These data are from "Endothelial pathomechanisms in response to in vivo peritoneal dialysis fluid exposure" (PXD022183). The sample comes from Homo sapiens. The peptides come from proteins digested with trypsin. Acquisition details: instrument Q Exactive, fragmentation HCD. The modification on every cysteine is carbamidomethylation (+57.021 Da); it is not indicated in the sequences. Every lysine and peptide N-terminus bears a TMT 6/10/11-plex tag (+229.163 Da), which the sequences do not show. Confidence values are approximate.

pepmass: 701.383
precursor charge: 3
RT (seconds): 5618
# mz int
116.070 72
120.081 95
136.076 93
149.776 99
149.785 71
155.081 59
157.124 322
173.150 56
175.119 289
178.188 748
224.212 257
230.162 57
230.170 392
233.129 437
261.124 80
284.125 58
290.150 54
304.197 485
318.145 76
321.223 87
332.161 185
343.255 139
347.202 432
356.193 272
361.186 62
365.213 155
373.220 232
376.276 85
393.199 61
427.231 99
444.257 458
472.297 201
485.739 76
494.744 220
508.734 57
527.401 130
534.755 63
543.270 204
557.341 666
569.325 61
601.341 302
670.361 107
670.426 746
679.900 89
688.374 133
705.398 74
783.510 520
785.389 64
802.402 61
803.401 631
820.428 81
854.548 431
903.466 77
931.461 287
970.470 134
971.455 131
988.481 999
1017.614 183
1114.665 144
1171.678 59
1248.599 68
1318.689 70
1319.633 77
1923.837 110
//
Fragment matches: 136.076 -> immonium Y, 155.081 -> int GP, 175.119 -> y1, 230.170 -> tag ion, 233.129 -> int PY-CO, 261.124 -> int PY, 318.145 -> int GPY, 332.161 -> int PYA, 343.255 -> b1, 356.193 -> y3-NH3, 373.220 -> y3, 427.231 -> y4-NH3, 444.257 -> y4, 472.297 -> b2, 557.341 -> y5, 601.341 -> b3, 670.361 -> b4-H2O, 670.426 -> y6, 688.374 -> b4, 783.510 -> y7, 785.389 -> b5-H2O, 803.401 -> b5, 854.548 -> y8, 903.466 -> a6, 931.461 -> b6, 970.470 -> b7-H2O, 971.455 -> b7-NH3, 988.481 -> b7, 1017.614 -> y9, 1114.665 -> y10, 1171.678 -> y11, 1248.599 -> b9, 1319.633 -> b10
Proposed sequence: IEESDQGPYAIILAPTR
Match probability: 99%
Also possible: n/a
Calculated mass: 2101.1258 Da | Share of listed intensity explained: 66% | Bond coverage: 15 of 16 | Source protein: Probable ATP-dependent RNA helicase DDX23 (DDX23, Q9BUQ8) | Position in protein: 462-478 | Taxon: Homo sapiens | Observed mass: 2101.127 Da | Stretches of unproven order: P15-T16